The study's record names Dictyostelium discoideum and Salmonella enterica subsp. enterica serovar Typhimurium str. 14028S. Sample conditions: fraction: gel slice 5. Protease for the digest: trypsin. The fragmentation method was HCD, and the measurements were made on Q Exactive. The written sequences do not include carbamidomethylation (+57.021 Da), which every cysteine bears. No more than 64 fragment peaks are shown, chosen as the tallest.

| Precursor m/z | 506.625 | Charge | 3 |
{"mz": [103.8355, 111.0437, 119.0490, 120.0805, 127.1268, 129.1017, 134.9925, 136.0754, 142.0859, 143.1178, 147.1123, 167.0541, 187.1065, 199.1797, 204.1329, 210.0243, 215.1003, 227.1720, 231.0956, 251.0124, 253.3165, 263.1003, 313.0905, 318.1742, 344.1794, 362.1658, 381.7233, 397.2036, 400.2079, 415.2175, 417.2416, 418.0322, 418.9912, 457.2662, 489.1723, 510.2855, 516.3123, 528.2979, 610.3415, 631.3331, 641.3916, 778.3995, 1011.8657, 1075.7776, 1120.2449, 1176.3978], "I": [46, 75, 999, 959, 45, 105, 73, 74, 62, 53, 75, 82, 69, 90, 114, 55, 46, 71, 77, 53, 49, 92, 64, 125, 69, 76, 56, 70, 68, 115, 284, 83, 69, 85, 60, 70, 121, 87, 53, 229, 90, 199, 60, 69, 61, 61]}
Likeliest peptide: IITELAVFDVVNGK, probability 0.98
Modifications: none
Elemental formula: C70H116N16O21
Matched intensity: 56%
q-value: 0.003
Neutral mass: 1516.853 Da
Residues whose order the peaks leave open: T3-E4, L5-A6
Peak labels: imm. F = 120.0805, y1-H2O = 129.1017, y1 = 147.1123, y2-NH3 = 187.1065, a2 = 199.1797, y2 = 204.1329, int. DV = 215.1003, b2 = 227.1720, int. TE = 231.0956, int. FD = 263.1003, y3 = 318.1742, int. ITE = 344.1794, int. VFD = 362.1658, y4-NH3 = 400.2079, int. TELA = 415.2175, y4 = 417.2416, b4 = 457.2662, y5 = 516.3123, y6 = 631.3331, b6 = 641.3916, y7 = 778.3995